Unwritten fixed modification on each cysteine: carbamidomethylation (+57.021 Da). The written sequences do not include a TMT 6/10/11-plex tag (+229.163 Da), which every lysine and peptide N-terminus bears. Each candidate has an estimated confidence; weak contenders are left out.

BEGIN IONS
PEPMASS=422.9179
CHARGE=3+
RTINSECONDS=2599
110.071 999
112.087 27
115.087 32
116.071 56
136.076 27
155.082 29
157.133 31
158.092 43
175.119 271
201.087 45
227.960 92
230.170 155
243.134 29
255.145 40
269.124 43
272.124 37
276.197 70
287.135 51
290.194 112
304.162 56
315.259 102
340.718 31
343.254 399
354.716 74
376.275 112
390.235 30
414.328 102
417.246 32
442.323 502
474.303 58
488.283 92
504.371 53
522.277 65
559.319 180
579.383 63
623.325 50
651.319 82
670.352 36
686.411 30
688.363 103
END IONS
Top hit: LVHEAAIER
Estimated probability: 99%
Other candidates: n/a
Mods: only the fixed ones
Formula: C53[13C]4H96N15[15N]O16
Protein match: Methionine aminopeptidase (MAP1A, Q9VC48)
Organism: Drosophila melanogaster
Residues whose order the peaks leave open: none
What each peak is: 110.071 is immonium H, 112.087 is immonium R-NH3, 158.092 is y1-NH3+, 175.119 is y1+, 201.087 is int. EA, 230.170 is intact tag, 243.134 is int. IE, 272.124 is int. EAA, 287.135 is y2-NH3+, 290.194 is b3++, 304.162 is y2+, 315.259 is a1+, 343.254 is b1+, 354.716 is b4++, 390.235 is b5++, 414.328 is a2+, 417.246 is y3+, 442.323 is b2+, 488.283 is y4+, 559.319 is y5+, 579.383 is b3+, 670.352 is y6-H2O+, 688.363 is y6+

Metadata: Sampled organism(s): Drosophila melanogaster. Sample details: material: embryos; time: 18-24 h after egg laying; extract: anti-HA immunoprecipitation; mixed conditions: BRWD3-HA IP and Oregon-R control IP, 3 replicates each. The proteins had been digested by trypsin. Acquired on Orbitrap Fusion with HCD.